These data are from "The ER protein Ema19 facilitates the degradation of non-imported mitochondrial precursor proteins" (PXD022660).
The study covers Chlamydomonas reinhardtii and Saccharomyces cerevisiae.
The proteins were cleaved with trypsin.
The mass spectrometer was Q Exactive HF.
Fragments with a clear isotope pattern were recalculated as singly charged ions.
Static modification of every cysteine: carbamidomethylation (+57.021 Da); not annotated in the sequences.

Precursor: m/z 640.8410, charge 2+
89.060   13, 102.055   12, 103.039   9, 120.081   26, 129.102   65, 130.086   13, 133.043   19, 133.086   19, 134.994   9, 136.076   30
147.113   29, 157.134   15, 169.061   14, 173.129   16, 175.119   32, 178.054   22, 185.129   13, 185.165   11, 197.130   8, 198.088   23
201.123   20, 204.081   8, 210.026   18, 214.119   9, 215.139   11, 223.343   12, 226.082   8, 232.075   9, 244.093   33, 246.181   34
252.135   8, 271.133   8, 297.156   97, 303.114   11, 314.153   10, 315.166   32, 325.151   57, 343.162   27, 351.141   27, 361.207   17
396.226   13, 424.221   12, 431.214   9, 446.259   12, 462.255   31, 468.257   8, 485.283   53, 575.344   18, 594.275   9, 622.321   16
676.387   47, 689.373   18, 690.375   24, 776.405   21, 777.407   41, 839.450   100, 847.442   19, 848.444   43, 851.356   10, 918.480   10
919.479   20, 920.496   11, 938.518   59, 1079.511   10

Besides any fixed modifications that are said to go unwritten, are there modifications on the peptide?
None.

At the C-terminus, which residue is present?
Lysine, K.

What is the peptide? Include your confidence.
EGGVVYTITDVK
Probability correct: 99%
Next best: none

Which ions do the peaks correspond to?
- a1+, 102.06
- y1-H2O+, 129.10
- y1-NH3+, 130.09
- immonium Y, 136.08
- y1+, 147.11
- b2-H2O+, 169.06
- GGV internal, 214.12
- b3-H2O+, 226.08
- b3+, 244.09
- y2+, 246.18
- a4+, 315.17
- b4-H2O+, 325.15
- b4+, 343.16
- y3+, 361.21
- b5-H2O+, 424.22
- TITD internal, 431.21
- y4+, 462.26
- y5+, 575.34
- y6+, 676.39
- y7+, 839.45
- y8+, 938.52

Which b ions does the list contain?
b3 and b4.

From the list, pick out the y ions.
y1, y2, y3, y4, y5, y6, y7 and y8.

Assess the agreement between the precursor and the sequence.
The m/z should be 640.8403 in theory, so the error is +1.1 ppm.